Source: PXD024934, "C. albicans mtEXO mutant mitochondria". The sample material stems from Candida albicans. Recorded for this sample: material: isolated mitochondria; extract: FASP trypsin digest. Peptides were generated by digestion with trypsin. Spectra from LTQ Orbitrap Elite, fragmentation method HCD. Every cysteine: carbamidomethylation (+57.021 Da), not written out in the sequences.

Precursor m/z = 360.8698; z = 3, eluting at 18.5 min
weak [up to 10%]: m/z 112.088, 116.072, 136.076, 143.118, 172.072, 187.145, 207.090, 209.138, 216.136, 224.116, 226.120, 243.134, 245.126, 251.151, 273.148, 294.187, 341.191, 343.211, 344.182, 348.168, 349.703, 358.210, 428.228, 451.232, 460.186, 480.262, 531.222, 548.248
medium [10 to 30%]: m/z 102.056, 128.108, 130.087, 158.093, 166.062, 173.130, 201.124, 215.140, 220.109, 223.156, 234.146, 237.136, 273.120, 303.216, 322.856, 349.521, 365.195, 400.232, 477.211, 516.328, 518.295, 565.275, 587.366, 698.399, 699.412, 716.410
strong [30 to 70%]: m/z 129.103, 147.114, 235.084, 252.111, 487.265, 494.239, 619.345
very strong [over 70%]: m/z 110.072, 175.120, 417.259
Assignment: NHIEAVNKR
Estimated confidence: 0.99
Elemental formula: C45H77N17O14
Backbone bonds with an ion: 8 of 8
From protein: ATP synthase subunit 4 (ATP4, Q59ZE0)
Taxon: Candida albicans
Measured neutral mass: 1079.588 Da
Peak identities:
  102.056 E immonium
  110.072 H immonium
  112.088 R-NH3 immonium
  158.093 y1-NH3
  175.120 y1
  215.140 internal-IE-CO
  223.156 internal-HI-CO
  224.116 a2
  235.084 b2-NH3
  243.134 internal-IE
  251.151 internal-HI
  252.111 b2
  294.187 y5++
  303.216 y2
  322.856 y8+++
  348.168 b3-NH3
  349.703 y6-H2O++
  365.195 b3
  400.232 y3-NH3
  417.259 y3
  451.232 internal-HIEA
  477.211 b4-NH3
  494.239 b4
  516.328 y4
  548.248 b5-NH3
  565.275 b5
  587.366 y5
  698.399 y6-H2O
  716.410 y6